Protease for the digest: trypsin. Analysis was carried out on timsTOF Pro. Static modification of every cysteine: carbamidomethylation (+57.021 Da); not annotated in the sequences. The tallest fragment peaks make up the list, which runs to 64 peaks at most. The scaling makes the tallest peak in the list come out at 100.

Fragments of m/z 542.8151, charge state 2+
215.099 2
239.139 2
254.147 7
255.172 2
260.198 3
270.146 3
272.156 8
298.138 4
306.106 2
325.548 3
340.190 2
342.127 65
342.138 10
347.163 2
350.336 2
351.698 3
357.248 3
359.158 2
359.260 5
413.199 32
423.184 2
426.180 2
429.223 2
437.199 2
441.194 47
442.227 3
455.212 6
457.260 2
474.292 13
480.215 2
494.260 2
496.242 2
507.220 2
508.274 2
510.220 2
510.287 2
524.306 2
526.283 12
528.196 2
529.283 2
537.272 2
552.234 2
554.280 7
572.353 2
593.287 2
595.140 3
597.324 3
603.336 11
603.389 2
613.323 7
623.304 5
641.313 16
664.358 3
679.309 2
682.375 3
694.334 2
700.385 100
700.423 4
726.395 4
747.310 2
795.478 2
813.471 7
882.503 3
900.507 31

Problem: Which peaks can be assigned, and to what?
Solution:
- y2, 260.20
- y3, 359.26
- y4, 474.29
- y5, 603.34
- y6, 700.39
- y7, 813.47
- y8, 900.51
- b3, 272.16
- y4-NH3, 457.26
- y6-H2O, 682.38
- y8-H2O, 882.50
- b3-H2O, 254.15
- internal-PED, 342.13
- internal-PEDV, 441.19
- internal-LPED, 455.21
- internal-PEDVI, 554.28

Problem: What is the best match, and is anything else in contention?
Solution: AISLPEDVIK, probability 99%

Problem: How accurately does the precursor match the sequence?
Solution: The calculated m/z comes out at 542.8161, for an error of -1.8 ppm.

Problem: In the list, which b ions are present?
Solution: b3.

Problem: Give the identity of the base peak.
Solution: That's y6 at m/z 700.385, in other words the last 6 residues (PEDVIK), charge 1+.

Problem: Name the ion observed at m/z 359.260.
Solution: For m/z 359.260, the assignment is y3: the last 3 residues (VIK), charge 1+.